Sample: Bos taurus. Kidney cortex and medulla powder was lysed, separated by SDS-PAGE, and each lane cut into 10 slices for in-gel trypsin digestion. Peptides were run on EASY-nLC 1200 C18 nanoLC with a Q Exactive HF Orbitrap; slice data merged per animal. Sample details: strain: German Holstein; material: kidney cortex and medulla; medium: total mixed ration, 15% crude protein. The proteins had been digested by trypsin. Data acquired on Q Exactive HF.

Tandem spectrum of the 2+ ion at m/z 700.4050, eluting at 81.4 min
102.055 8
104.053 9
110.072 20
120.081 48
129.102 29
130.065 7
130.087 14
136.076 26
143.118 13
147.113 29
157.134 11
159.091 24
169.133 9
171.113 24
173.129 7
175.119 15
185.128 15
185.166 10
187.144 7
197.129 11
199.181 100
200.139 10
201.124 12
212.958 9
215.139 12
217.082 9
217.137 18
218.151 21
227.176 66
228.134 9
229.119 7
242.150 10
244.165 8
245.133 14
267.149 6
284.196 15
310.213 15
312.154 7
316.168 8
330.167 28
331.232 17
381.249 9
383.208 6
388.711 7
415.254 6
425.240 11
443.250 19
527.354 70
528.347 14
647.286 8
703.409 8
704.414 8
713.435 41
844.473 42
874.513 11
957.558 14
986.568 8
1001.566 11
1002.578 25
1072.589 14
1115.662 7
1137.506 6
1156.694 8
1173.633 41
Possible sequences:
1) ILTDIMWPVIAK (0.99)
Modifications: none
Intensity explained: 69%
Bond coverage: 9 of 11
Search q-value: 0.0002
Precursor neutral mass: 1398.795 Da
Matched peaks: 104.053: immonium M | 129.102: y1-H2O | 130.087: y1-NH3 | 147.113: y1 | 157.134: IA-CO internal | 159.091: immonium W | 169.133: PV-CO internal | 185.128: IA internal | 187.144: LT-CO internal | 197.129: PV internal | 199.181: a2 | 200.139: y2-H2O | 201.124: y2-NH3 | 215.139: LT internal | 217.082: TD internal | 217.137: IM-CO internal | 218.151: y2 | 227.176: b2 | 229.119: DI internal | 245.133: IM internal | 284.196: VIA internal | 310.213: b3-H2O | 312.154: LTD-H2O internal | 330.167: LTD internal | 331.232: y3 | 381.249: PVIA internal | 383.208: WPV internal | 415.254: a4 | 425.240: b4-H2O | 443.250: b4 | 527.354: y5 | 713.435: y6 | 844.473: y7 | 957.558: y8 | 1072.589: y9 | 1173.633: y10